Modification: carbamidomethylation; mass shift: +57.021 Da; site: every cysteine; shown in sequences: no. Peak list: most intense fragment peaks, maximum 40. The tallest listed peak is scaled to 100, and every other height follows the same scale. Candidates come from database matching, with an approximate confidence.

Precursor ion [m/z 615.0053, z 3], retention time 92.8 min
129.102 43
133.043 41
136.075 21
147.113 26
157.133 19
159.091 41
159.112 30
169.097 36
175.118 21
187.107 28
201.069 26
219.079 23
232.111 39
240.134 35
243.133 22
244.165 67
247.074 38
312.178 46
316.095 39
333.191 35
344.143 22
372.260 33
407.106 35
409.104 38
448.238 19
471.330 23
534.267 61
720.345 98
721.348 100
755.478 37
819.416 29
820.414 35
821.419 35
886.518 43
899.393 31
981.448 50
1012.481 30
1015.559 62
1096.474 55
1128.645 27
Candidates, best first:
#1 VSALESQIEMGNIVKPK, 0.99
Modifications: none; Formula: C80H139N21O26S; Mass error: +1.1 ppm; Intensity explained: 32%; Bonds covered: 9 of 16; Protein match: Reticulon-4 (Rtn4, Q99P72); Protein positions: 925-941; Taxon: Mus musculus; Neutral mass: 1841.994 Da; Order taken from the database: V1-S2, A3-Q7, G11-I13
Annotation:
- 147.11: y1
- 244.17: y2
- 372.26: y3
- 471.33: y4
- 755.48: y7
- 886.52: y8
- 1015.56: y9
- 1128.65: y10
- 187.11: b2
- 129.10: y1-H2O
- 169.10: b2-H2O
- 240.13: b3-H2O
- 159.11: a2

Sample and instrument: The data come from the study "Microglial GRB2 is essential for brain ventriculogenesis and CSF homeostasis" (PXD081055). The biological source of the sample is Mus musculus. Experimental condition: material: whole brain; genotype: microglia-specific Grb2 knockout (Cx3cr1-Cre Grb2 fl/fl); health: hydrocephalus. Proteins were cut into peptides with trypsin. Spectra were acquired by HCD fragmentation; the instrument was Q Exactive Plus.